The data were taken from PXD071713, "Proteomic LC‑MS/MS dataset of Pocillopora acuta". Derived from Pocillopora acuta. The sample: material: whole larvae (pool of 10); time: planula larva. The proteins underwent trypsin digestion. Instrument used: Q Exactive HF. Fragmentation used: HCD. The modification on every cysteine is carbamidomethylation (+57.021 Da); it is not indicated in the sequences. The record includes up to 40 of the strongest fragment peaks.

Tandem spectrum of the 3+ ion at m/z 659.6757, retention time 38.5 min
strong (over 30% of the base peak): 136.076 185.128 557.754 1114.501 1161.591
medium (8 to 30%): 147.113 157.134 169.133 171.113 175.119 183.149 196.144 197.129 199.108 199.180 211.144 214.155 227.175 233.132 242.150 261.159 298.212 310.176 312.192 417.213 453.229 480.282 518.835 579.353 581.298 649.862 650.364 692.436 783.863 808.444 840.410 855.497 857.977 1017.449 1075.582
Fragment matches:
175.12	y1
1017.45	y9
1114.50	y10
557.75	y10++
783.86	y14++
840.41	y15++
185.13	b2
298.21	b3
157.13	a2
453.23	int(MALH)
Candidates:
1. LALLMALHPPAEDEETAR, probability 90%
Elemental formula: C86H141N23O28S
Calculated mass: 1976.0037 Da
Explained intensity: 33%
Backbone bonds with an ion: 6 of 17
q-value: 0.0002
Neutral mass: 1976.005 Da